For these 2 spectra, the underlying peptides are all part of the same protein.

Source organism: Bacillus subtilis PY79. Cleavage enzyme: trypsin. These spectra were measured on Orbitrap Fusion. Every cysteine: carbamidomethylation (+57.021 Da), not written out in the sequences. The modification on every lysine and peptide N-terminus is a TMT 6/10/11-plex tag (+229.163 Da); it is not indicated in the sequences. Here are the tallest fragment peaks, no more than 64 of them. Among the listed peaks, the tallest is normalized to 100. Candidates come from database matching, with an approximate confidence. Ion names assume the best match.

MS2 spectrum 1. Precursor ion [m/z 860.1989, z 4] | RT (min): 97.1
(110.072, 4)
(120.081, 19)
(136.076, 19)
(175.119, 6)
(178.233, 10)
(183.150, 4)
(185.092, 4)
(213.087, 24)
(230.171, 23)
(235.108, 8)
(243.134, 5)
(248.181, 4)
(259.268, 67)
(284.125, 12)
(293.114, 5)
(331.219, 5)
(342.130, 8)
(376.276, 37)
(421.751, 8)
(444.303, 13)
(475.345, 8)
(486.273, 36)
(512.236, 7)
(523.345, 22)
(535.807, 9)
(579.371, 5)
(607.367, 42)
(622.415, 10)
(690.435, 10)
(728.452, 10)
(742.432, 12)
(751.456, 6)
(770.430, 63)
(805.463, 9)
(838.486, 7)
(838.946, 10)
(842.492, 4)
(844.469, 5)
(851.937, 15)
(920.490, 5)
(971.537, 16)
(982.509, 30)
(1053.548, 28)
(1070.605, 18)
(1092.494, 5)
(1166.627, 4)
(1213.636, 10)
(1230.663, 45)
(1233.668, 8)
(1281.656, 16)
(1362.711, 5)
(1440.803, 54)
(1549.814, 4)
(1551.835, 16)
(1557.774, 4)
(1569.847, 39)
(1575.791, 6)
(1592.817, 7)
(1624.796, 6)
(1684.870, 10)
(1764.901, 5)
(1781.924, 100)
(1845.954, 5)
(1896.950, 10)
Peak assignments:
376.28  y1 +K
475.35  y2 +V
690.44  y4 +QS
805.46  y5 +D
920.49  y6 +N(deam)
1230.66  y9 +PGR
1440.80  y11 +PI
1569.85  y12 +E
1684.87  y13 +D
1781.92  y14 +P
1896.95  y15 +D
331.22  b1 +T
444.30  b2 +L
607.37  b3 +Y
770.43  b4 +Y
982.51  b6 +PD
1053.55  b7 +A
1166.63  b8 +I
1281.66  b9 +D
1213.64  y9-NH3
1551.84  y12-H2O
1764.90  y14-NH3
579.37  a3
742.43  a4
185.09  int. PD-CO
213.09  int. PD
284.13  int. PDA
342.13  int. PDE
512.24  int. PDAID
120.08  imm. F
136.08  imm. Y
230.17  intact tag
Plausible peptides:
#1 TLYYPDAIDFLDPDEPIPGRN(deam)DQSVK [firm]

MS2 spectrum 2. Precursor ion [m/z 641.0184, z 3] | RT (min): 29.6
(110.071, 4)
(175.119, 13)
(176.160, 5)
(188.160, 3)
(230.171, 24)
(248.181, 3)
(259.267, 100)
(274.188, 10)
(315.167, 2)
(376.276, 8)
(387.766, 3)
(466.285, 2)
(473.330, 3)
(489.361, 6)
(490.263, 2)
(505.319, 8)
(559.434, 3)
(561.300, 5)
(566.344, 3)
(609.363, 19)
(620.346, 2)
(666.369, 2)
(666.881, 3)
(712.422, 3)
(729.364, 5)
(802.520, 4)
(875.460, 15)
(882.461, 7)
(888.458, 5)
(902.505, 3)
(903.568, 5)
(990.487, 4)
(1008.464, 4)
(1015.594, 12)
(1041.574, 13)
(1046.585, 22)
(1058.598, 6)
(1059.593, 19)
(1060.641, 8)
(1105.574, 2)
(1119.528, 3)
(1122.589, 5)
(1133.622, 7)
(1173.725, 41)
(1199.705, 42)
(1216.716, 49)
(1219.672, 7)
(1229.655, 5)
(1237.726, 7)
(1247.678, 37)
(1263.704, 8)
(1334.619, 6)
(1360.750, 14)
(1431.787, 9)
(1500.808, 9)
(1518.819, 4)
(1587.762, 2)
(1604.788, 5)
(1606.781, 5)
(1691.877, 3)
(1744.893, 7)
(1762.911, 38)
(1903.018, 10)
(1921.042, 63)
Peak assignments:
175.12  y1 +R
490.26  y4 +SVE
561.30  y5 +A
875.46  y8 +SNL
990.49  y9 +D
1119.53  y10 +E
1334.62  y12 +SQ
802.52  b3 +KSQ
466.29  b4++ +E
1046.59  b5 +D
1133.62  b6 +S
1360.75  b8 +NL
1431.79  b9 +A
1518.82  b10 +S
1229.66  b7-H2O
1500.81  b10-H2O
559.43  a1
1921.04  p
315.17  int. SNL
230.17  intact tag
Plausible peptides:
#1 KSQEDSNLASVER [firm]

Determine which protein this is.
Uncharacterized FAD-linked oxidoreductase YvdP (yvdP, O06997).

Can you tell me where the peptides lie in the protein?
TLYYPDAIDFLDPDEPIPGRNDQSVK (282-307), KSQEDSNLASVER (376-388).

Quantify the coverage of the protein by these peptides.
Coverage by residue: 39 of 447 (9%).